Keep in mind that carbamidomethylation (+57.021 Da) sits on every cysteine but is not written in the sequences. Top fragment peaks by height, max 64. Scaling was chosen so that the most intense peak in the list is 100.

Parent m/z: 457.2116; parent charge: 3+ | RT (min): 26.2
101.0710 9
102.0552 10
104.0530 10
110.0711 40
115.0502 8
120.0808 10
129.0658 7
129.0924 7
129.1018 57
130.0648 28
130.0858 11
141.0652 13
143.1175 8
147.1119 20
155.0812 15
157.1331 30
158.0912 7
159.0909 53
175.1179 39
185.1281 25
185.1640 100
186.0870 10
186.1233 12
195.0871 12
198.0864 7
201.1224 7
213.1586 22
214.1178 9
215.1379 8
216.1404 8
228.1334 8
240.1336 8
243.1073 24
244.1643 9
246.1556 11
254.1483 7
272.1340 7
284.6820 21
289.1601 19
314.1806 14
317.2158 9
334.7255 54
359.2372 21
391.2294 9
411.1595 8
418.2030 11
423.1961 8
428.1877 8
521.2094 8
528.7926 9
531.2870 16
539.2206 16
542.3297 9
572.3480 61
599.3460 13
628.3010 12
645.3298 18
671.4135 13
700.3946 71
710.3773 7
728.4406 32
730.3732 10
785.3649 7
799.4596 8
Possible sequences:
1) HGESQWNLENR | 0.99
Modifications: none | Theoretical neutral mass: 1368.6171 Da | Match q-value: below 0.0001 | Neutral mass: 1368.613 Da | Residues whose order the peaks leave open: H1-G2, E3-S4
Fragment assignments: immonium Q = 101.07, immonium E = 102.06, immonium H = 110.07, y_1-NH3 = 158.09, immonium W = 159.09, y_1 = 175.12, b_2 = 195.09, y_2-NH3 = 272.13, y_2 = 289.16, b_4 = 411.16, y_3 = 418.20, b_5-H2O = 521.21, y_4 = 531.29, b_5 = 539.22, y_5-NH3 = 628.30, y_5 = 645.33
Probably mixed in: LVTGGPAGLK [z=2] - y_1 = 147.11, b_2 = 213.16, y_3 = 317.22, y_6 = 542.33, y_7 = 599.35, y_8 = 700.39, y_9 = 799.46

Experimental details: Sample species: Nitrospira moscoviensis. Experimental condition: run type: fraction series; strain: M-1; genome: NZ_CP011801.1; material: cells; medium: NOB mineral salts medium with nitrite; setting: membrane bioreactor, steady state; extract: soluble protein fraction, high pH reversed-phase fractionated; fraction: high pH fraction 8. Digested with trypsin. The measurements were made on Q Exactive.